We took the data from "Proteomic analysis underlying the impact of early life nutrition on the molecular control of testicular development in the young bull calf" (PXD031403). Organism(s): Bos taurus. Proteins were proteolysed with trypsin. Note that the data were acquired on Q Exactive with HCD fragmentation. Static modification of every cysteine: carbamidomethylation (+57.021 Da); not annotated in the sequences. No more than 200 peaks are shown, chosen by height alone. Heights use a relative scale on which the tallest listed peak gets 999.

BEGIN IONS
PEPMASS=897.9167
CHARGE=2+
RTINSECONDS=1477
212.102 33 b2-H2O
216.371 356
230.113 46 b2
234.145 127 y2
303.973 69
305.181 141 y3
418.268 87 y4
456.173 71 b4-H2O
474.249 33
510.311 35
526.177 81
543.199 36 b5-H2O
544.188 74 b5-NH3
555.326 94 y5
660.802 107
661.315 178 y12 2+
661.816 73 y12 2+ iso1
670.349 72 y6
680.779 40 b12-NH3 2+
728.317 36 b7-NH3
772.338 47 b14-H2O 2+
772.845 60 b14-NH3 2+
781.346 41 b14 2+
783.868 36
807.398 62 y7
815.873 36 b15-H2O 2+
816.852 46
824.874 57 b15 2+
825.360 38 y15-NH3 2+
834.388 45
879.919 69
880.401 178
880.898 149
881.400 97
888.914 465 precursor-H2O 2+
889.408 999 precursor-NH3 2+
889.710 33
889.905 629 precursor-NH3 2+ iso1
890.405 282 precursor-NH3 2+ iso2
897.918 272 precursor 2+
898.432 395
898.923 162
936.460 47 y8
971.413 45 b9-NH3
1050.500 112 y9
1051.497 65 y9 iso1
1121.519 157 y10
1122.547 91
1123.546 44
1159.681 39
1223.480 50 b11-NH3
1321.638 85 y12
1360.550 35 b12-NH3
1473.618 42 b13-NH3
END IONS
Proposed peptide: QTEDSLANEHDHLASK
Assignment confidence: near certain, 99%
PTMs: none
Formula: C73H115N23O30
Precursor error: +0.5 ppm
Explained intensity: 70%
Bonds covered: 12 of 15
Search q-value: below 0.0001
From protein: Kinectin 1 (KTN1, A0AAA9SFW6)
Residues: 618-633
Neutral mass: 1793.819 Da
Order taken from the database: Q1-T2, E3-D4, S5-L6